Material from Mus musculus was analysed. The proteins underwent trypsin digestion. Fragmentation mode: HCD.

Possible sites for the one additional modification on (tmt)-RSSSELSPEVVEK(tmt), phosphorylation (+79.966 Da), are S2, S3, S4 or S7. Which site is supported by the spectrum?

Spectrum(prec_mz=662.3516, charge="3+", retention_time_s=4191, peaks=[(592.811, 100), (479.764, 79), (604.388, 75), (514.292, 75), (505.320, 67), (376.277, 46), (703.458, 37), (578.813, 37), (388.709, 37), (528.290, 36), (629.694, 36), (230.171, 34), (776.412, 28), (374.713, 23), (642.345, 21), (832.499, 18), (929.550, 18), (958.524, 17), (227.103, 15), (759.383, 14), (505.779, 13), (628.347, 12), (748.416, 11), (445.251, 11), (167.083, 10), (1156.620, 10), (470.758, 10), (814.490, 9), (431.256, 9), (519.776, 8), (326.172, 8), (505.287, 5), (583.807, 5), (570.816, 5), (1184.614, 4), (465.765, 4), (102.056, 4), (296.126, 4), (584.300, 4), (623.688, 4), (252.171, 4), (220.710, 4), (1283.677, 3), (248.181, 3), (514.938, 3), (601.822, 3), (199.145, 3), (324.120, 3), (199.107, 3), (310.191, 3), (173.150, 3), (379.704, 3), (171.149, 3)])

The modified site is S7, giving (tmt)-RSSSELS(ph)PEVVEK(tmt). When tested against b5 2+ at 388.709, b6 2+ at 445.251 and b5 at 776.412, the placement at S7 holds and the placement at S4 does not. S7, not S3, is consistent with b5 2+ at 388.709, b6 2+ at 445.251 and b5 at 776.412. Agreement with b5 2+ at 388.709, b6 2+ at 445.251 and b5 at 776.412 is found for S7 but not for S2.

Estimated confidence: 0.99
Assigned peaks:
- 102.056: imm E
- 171.149: internal VV-CO
- 199.107: internal PE-CO
- 199.145: internal VV
- 227.103: internal PE
- 230.171: cleaved tag
- 326.172: internal PEV
- 376.277: y1
- 379.704: b5-H2O 2+
- 388.709: b5 2+
- 445.251: b6 2+
- 479.764: b7-H3PO4 2+
- 505.320: y2
- 528.290: b8-H3PO4 2+
- 592.811: b9-H3PO4 2+
- 604.388: y3
- 629.694: precursor-H3PO4 3+
- 642.345: b10-H3PO4 2+
- 703.458: y4
- 748.416: a5
- 759.383: b5-NH3
- 776.412: b5
- 814.490: y5-H2O
- 832.499: y5
- 929.550: y6
- 958.524: b7-H3PO4
- 1184.614: b9-H3PO4
- 1283.677: b10-H3PO4